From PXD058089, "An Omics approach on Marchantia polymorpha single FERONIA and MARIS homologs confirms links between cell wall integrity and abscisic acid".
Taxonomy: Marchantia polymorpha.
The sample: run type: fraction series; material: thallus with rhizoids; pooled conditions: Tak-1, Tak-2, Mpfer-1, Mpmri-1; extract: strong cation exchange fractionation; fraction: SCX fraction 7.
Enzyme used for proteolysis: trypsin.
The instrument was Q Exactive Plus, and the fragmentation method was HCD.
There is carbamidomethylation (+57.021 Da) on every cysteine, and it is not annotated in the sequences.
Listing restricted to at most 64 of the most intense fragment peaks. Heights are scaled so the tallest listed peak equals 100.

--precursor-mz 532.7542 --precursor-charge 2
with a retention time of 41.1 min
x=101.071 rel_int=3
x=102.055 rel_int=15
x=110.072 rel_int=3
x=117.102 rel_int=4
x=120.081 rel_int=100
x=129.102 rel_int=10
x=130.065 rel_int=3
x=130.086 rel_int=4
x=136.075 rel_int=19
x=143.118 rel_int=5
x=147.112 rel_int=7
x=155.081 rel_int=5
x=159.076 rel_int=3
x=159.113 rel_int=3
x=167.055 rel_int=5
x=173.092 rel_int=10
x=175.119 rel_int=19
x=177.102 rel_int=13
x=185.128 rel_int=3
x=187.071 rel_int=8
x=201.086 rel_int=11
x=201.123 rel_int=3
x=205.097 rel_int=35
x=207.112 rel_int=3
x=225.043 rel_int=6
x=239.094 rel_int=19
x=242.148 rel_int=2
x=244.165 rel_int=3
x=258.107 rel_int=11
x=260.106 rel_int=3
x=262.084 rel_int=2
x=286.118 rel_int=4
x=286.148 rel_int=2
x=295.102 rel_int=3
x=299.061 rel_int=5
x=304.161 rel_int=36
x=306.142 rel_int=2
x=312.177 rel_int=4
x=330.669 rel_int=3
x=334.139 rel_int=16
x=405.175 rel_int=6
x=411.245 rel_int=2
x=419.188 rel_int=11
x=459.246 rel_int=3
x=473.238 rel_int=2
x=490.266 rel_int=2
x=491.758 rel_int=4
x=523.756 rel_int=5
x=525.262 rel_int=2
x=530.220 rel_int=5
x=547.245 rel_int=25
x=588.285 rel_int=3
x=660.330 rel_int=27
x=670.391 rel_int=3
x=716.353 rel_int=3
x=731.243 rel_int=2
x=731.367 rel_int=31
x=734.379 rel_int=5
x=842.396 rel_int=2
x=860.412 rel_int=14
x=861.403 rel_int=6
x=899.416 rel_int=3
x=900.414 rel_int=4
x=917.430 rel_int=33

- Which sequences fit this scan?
  FGEALQDER (prob. 99%)

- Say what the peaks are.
  - 101.071: immonium Q
- 102.055: immonium E
- 120.081: immonium F
- 159.076: internal GE-CO
- 173.092: internal EA-CO
- 175.119: y1
- 177.102: a2
- 185.128: internal AL
- 187.071: internal GE
- 201.086: internal EA
- 205.097: b2
- 242.148: internal LQ
- 258.107: internal GEA
- 286.148: y2-H2O
- 304.161: y2
- 306.142: a3
- 330.669: y5 2+
- 334.139: b3
- 405.175: b4
- 419.188: y3
- 530.220: y4-NH3
- 547.245: y4
- 660.330: y5
- 731.367: y6
- 842.396: y7-H2O
- 860.412: y7
- 899.416: y8-H2O
- 917.430: y8

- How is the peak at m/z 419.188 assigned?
  Assignment for m/z 419.188: y3, i.e. the last 3 residues (DER), charge 1+.

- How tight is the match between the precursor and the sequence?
  The expected m/z is 532.7540, making the error +0.4 ppm.

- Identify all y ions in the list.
  y1, y2, y3, y4, y5, y6, y7 and y8.

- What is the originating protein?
  Dynamin-type G domain-containing protein (AXG93_1633s1050, A0A176VUA7), residues 564 to 572.